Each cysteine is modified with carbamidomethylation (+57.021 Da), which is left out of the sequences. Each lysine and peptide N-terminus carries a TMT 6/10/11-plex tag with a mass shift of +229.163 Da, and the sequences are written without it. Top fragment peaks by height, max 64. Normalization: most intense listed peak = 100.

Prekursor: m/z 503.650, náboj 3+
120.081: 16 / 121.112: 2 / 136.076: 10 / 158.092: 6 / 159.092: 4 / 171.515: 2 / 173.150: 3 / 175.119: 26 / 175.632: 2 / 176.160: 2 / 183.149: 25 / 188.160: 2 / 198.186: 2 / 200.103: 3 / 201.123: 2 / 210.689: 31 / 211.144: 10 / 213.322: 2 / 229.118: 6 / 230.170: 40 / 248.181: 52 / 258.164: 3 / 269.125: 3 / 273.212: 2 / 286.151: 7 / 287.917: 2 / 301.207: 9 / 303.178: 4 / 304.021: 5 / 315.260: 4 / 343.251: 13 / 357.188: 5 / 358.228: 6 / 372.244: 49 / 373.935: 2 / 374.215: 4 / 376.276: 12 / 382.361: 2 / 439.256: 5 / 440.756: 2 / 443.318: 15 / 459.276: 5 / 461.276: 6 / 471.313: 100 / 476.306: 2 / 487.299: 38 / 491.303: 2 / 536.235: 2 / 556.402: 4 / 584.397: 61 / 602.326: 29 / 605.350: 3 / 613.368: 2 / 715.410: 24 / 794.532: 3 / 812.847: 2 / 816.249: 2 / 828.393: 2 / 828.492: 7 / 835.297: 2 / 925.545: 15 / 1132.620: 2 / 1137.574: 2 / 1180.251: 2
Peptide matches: {"GALLPLLDIAQR": "toss-up, 50%", "GALIPLLDLAQR": "toss-up, 50%"}
These differ only by I and L, which have the same mass.
Measured neutral mass: 1507.928 Da
Explained peaks (first sequence): y1-NH3 (158.092), y1 (175.119), int LP-CO (183.149), int AQ (200.103), int LD-CO (201.123), int LP (211.144), int LD (229.118), cleaved tag (230.170), y2-NH3 (286.151), y2 (303.178), y3-NH3 (357.188), b2 (358.228), y3 (374.215), int PLLD (439.256), a3 (443.318), b3 (471.313), y4 (487.299), a4 (556.402), b4 (584.397), y5 (602.326), y6 (715.410), b6 (794.532), y7 (828.492), y8 (925.545)

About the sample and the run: The proteins had been digested by trypsin. These spectra were measured on Q Exactive. The software merged each recognised isotope cluster into one peak at charge 1.